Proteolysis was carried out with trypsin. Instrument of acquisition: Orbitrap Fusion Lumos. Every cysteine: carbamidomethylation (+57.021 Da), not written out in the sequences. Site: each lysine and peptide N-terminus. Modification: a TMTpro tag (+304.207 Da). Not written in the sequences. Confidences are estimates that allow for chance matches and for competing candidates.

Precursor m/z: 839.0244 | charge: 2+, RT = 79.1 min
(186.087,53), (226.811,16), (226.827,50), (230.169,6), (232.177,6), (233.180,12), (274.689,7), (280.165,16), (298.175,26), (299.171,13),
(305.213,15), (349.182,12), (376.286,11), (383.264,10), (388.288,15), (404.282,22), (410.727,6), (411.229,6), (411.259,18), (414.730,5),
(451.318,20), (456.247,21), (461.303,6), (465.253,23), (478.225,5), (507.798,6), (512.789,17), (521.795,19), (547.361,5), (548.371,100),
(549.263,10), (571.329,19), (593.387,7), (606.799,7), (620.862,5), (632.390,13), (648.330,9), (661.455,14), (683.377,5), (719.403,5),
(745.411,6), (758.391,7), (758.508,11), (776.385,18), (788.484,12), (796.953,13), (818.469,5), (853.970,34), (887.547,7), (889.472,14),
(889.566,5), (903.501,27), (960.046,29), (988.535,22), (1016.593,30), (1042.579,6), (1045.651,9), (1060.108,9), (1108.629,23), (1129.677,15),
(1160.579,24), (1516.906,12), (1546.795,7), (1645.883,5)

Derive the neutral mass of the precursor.
1676.034 Da, found by subtracting 1.00728 from the m/z and multiplying the difference by 2.

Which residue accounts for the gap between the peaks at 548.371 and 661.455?
Observed 113.084, residue mass 113.084, matched to leucine or isoleucine (L/I).

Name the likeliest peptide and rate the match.
VELQIELPK
How sure: 0.99

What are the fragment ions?
305.213 (tag ion), 376.286 (a1), 404.282 (b1), 451.318 (y1), 548.371 (y2), 661.455 (y3), 887.547 (b5), 1016.593 (b6), 1129.677 (b7)

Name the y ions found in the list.
y1, y2 and y3.

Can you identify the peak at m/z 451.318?
It is y1 at m/z 451.318: the last residue (K), charge 1+.

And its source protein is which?
LysM domain-containing protein (B9G79_06905, A0A1Z3N772), residues 269 to 277.

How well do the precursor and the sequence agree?
Error in ppm: -1.6 (calculated m/z 839.0258).